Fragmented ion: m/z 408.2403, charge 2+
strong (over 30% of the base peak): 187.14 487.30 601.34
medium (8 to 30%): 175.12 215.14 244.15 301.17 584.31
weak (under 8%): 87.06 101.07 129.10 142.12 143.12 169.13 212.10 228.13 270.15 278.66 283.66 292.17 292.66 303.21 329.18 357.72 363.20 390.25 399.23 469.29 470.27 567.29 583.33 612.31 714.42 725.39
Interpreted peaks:
- 187.14: a2
- 601.34: y5
- 487.30: y4
- 215.14: b2
- 301.17: y5 2+
- 584.31: y5-NH3
- 175.12: y1
- 244.15: y4 2+
- 292.66: y5-NH3 2+
- 390.25: y3
- 329.18: b3
- 228.13: int(IN)
- 470.27: y4-NH3
- 357.72: y6 2+
- 583.33: y5-H2O
- 714.42: y6
- 87.06: imm. N
- 303.21: y2
- 469.29: y4-H2O
- 212.10: int(NP)
- 292.17: y5-H2O 2+
- 399.23: p-H2O 2+
First choice: TINPSKR (0.99)
Elemental formula: C34H62N12O11
Theoretical neutral mass: 814.4661 Da
Explained intensity: 94%
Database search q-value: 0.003
Organism: Homo sapiens
Measured neutral mass: 814.466 Da
Peptide ends: one end was not made by the enzyme

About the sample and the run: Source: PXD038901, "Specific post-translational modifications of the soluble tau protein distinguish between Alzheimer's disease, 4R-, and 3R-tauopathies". The sample is from Homo sapiens. Experimental condition: material: post mortem brain cortex. Proteins were proteolysed with trypsin. The fragmentation method was HCD, and the measurements were made on Orbitrap Fusion Lumos.